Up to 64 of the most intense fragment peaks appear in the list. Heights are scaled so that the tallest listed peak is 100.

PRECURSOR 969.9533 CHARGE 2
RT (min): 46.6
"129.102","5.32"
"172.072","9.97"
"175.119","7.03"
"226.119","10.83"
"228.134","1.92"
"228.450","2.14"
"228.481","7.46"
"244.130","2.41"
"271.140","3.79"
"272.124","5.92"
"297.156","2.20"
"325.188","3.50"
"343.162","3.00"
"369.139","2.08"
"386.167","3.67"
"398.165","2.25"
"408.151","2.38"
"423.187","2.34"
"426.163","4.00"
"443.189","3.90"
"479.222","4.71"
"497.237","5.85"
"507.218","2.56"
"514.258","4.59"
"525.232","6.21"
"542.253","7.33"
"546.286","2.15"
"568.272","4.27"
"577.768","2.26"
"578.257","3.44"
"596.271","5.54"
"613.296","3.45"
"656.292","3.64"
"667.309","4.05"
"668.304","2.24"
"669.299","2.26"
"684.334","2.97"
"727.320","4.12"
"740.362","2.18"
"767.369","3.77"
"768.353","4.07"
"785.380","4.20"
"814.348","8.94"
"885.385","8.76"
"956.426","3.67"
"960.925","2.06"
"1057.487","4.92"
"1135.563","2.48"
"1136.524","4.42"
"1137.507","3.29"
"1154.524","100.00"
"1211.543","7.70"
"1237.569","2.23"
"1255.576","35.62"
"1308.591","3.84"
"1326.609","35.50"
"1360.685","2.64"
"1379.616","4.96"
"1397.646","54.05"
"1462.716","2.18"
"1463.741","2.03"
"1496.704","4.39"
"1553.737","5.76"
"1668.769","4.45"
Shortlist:
* GNVDGVAATPTAASASCQYR (confident, 98%)
Mods: none; Formula: C79H127N25O30S; Intensity explained: 82%; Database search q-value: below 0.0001; Source protein: Protein ARV1 (ARV1, Q9H2C2)
Fragment annotation:
b2: 172.07
y1: 175.12
AAT-H2O internal: 226.12
GVA internal: 228.13
AAT internal: 244.13
b3: 271.14
VDG internal: 272.12
DGVA internal: 343.16
b4-NH3: 369.14
b4: 386.17
b5-NH3: 426.16
b5: 443.19
a6: 514.26
b6-NH3: 525.23
b6: 542.25
y11²⁺: 577.77
b7-NH3: 596.27
b7: 613.30
b8-NH3: 667.31
b8: 684.33
y6: 727.32
b9-H2O: 767.37
b9-NH3: 768.35
b9: 785.38
y7: 814.35
y8: 885.39
y9: 956.43
y10: 1057.49
y11-H2O: 1136.52
y11-NH3: 1137.51
y11: 1154.52
y12-H2O: 1237.57
y12: 1255.58
y13-H2O: 1308.59
y13: 1326.61
y14: 1397.65
y15: 1496.70
y16: 1553.74
y17: 1668.77

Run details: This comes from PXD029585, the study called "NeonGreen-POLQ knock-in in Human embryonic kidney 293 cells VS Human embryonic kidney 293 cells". Material from Homo sapiens was analysed. Digestion was done with trypsin. MS instrument: Orbitrap Exploris 480 | fragmentation: HCD.